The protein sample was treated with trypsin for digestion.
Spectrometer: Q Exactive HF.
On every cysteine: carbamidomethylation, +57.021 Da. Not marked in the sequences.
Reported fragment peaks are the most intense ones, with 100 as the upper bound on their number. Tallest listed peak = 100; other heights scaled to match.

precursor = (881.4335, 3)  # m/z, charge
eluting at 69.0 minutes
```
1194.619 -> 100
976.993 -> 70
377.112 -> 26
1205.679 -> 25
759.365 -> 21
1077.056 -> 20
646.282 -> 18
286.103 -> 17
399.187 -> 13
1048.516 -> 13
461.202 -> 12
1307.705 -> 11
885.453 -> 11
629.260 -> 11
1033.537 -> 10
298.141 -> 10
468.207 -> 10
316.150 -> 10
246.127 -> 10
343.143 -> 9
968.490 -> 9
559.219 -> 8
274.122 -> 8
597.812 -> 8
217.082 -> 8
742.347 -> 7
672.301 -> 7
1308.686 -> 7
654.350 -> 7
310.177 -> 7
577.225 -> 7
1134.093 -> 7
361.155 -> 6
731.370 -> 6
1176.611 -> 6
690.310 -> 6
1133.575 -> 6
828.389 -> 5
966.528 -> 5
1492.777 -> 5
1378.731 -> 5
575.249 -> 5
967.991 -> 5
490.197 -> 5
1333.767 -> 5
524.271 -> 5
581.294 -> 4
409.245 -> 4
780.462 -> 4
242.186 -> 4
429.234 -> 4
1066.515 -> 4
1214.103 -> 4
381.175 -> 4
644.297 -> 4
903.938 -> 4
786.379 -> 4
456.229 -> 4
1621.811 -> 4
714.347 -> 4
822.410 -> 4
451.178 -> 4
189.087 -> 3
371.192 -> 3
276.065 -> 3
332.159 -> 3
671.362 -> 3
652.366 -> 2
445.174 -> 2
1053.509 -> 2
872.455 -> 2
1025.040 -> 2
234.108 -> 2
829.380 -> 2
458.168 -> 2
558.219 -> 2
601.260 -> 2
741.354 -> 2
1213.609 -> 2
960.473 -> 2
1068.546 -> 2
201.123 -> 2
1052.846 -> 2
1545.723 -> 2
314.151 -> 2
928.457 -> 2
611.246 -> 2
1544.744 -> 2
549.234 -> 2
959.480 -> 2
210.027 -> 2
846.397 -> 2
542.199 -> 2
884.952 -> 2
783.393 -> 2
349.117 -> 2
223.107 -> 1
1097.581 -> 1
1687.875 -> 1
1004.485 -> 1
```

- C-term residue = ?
  K, lysine.

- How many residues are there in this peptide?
  Peptide length = 23 residues.

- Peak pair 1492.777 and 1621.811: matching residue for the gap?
  The separation is 129.034, consistent with glutamate (E) at residue mass 129.043.

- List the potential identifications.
  TDCLSLPSFENAIPMGEKKDVYK, 99%

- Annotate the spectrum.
  y10 1194.62
y17²⁺ 976.99
b3 377.11
y19²⁺ 1077.06
int. PSFENA 646.28
int. PSFE 461.20
y11 1307.71
y18²⁺ 1033.54
int. CL-CO 246.13
int. CLS-H2O 343.14
y17-NH3²⁺ 968.49
b5-H2O 559.22
int. CL 274.12
y10²⁺ 597.81
b2 217.08
b6-H2O 672.30
y11²⁺ 654.35
y2 310.18
b5 577.23
int. CLS 361.16
y10-H2O 1176.61
b6 690.31
y8 966.53
y13 1492.78
y12 1378.73
int. PSFEN 575.25
y17-H2O²⁺ 967.99
b4 490.20
y4 524.27
y3 409.25
y6 780.46
y21²⁺ M+1 1214.10
y14 1621.81
a2 189.09
int. DC 276.07
int. PSF 332.16
y5 652.37
y21²⁺ 1213.61
y19-NH3²⁺ 1068.55
int. LS 201.12
b14 1545.72
int. PSF-H2O 314.15
y16²⁺ 928.46
a5 549.23
y15²⁺ 884.95
a3 349.12

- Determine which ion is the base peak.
  The m/z 1194.619 peak is y10, meaning the last 10 residues (PMGEKKDVYK), charge 1+.

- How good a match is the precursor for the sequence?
  The error is +0.7 ppm relative to the theoretical m/z of 881.4329.